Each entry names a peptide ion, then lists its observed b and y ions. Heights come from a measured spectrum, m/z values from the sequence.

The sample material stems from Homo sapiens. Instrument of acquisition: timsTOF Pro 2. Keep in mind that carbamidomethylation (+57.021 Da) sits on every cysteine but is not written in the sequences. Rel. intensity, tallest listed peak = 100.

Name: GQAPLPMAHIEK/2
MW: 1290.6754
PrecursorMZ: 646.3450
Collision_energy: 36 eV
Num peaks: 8
257.124 100 b3
526.298 40 y4
597.336 21 y5
728.376 54 y6
825.429 100 y7
938.513 96 y8
1035.566 92 y9
1106.603 90 y10

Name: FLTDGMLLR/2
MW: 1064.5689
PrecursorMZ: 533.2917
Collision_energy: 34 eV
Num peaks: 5
362.207 27 b3
589.349 100 y5
704.376 49 y6
805.424 55 y7
918.508 52 y8

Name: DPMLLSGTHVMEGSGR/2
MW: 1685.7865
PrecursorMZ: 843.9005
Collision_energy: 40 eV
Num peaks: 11
344.127 82 b3
376.194 64 y4
457.212 56 b4
570.296 40 b5
735.345 35 y7
872.404 100 y8
1030.474 55 y10
1051.524 68 b10
1117.505 61 y11
1182.565 66 b11
1230.590 46 y12

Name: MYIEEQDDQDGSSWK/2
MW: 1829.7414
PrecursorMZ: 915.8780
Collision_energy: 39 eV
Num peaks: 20
295.111 41 b2
333.192 64 y2
408.195 77 b3
420.224 100 y3
507.256 5 y4
537.238 50 b4
564.278 27 y5
666.280 46 b5
679.305 21 y6
794.339 47 b6
807.363 38 y7
909.366 13 b7
922.390 69 y8
1024.393 33 b8
1037.417 41 y9
1152.451 22 b9
1165.476 59 y10
1294.518 23 y11
1423.561 23 y12
1536.645 42 y13

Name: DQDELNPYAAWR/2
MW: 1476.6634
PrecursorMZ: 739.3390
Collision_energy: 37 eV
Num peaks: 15
244.093 18 b2
359.120 33 b3
361.198 35 y2
432.235 14 y3
488.162 31 b4
503.272 29 y4
601.246 21 b5
666.336 13 y5
715.289 29 b6
763.389 100 y6
812.342 23 b7
877.432 63 y7
990.516 21 y8
1046.443 11 b9
1234.585 16 y10

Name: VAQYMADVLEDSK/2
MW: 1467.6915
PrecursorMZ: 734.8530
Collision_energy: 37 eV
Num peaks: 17
234.145 50 y2
299.171 100 b3
349.172 89 y3
462.235 45 b4
478.214 78 y4
591.298 72 y5
593.275 31 b5
664.312 45 b6
690.367 42 y6
779.339 39 b7
805.394 71 y7
876.431 73 y8
878.408 55 b8
1007.471 92 y9
1170.535 80 y10
1298.593 45 y11
1369.630 42 y12

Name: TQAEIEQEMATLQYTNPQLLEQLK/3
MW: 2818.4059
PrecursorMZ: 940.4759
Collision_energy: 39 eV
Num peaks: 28
230.114 86 b2
260.197 41 y2
388.255 80 y3
430.193 61 b4
484.792 78 y8^2+
517.298 62 y4
541.814 71 y9^2+
543.277 36 b5
592.338 60 y10^2+
630.382 78 y5
672.320 100 b6
673.869 54 y11^2+
737.899 54 y12^2+
743.466 57 y6
800.378 75 b7
871.525 58 y7
929.421 57 b8
968.578 90 y8
1060.462 50 b9
1074.554 61 y18^2+
1082.620 62 y9
1131.499 32 b10
1183.668 22 y10
1195.617 69 y20^2+
1232.546 23 b11
1345.630 10 b12
1346.731 50 y11
1474.790 42 y12

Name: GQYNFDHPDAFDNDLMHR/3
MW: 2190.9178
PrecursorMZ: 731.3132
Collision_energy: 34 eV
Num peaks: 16
556.302 70 y4
665.796 39 y11^2+
671.329 63 y5
725.289 62 b6
734.325 66 y12^2+
785.372 57 y6
818.819 50 b14^2+
862.348 66 b7
900.399 30 y7
922.394 55 y15^2+
1003.926 49 y16^2+
1009.410 100 b17^2+
1047.468 8 y8
1074.427 21 b9
1118.505 22 y9
1330.584 44 y11

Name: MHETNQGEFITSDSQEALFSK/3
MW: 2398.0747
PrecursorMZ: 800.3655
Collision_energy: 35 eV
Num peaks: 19
399.664 52 b7^2+
494.297 23 y4
537.719 100 b9^2+
565.334 29 y5
606.791 78 y11^2+
688.301 39 b12^2+
694.377 6 y6
741.298 25 b6
798.320 46 b7
801.388 6 y14^2+
822.436 45 y7
909.468 18 y8
927.362 53 b8
1024.495 6 y9
1074.431 29 b9
1111.527 23 y10
1187.515 22 b10
1212.574 18 y11
1472.727 14 y13

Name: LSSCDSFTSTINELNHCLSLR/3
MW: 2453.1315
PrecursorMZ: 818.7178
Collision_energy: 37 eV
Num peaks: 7
785.409 36 y6
829.420 100 y14^2+
946.470 50 y16^2+
1003.984 36 y17^2+
1083.999 41 y18^2+
1127.515 45 y19^2+
1368.705 16 y11